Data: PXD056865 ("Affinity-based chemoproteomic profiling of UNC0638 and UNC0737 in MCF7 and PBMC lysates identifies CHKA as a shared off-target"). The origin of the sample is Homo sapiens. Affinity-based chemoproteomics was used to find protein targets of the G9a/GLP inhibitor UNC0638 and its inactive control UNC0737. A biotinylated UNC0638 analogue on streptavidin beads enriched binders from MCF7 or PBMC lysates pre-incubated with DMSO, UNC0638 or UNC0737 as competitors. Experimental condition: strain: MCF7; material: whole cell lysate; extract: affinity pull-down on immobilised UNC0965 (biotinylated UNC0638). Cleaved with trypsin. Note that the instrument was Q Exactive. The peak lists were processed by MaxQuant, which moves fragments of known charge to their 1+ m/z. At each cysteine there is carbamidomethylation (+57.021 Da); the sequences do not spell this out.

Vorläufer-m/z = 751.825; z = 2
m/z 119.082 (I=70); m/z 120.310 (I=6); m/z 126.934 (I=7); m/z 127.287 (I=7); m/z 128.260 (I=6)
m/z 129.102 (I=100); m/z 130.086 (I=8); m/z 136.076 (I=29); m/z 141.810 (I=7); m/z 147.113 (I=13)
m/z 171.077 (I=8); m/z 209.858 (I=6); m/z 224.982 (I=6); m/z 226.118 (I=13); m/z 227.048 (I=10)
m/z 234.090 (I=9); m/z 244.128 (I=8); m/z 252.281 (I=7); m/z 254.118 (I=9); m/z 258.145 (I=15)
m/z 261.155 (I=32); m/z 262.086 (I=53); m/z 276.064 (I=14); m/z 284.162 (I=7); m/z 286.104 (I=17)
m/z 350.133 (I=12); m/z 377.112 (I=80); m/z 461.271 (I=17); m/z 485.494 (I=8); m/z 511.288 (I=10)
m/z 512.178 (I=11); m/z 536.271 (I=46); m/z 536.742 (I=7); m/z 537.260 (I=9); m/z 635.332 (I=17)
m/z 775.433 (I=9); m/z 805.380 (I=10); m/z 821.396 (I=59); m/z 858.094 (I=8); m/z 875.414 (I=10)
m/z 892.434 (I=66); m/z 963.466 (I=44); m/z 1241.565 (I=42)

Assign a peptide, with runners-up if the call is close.
TCDYAAADSSSLNK, high, 99%

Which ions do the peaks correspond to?
147.113 [y1]; 261.155 [y2]; 461.271 [y4]; 635.332 [y6]; 821.396 [y8]; 892.434 [y9]; 963.466 [y10]; 1241.565 [y12]; 262.086 [b2]; 377.112 [b3]; 129.102 [y1-H2O]; 130.086 [y1-NH3]; 244.128 [y2-NH3]; 875.414 [y9-NH3]; 234.090 [a2]; 276.064 [int(CD)]; 350.133 [int(DYA)]; 136.076 [immonium Y]

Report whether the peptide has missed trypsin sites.
None.

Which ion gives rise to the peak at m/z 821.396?
m/z 821.396 is labelled y8, which refers to the last 8 residues (ADSSSLNK), charge 1+.

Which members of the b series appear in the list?
b2 and b3.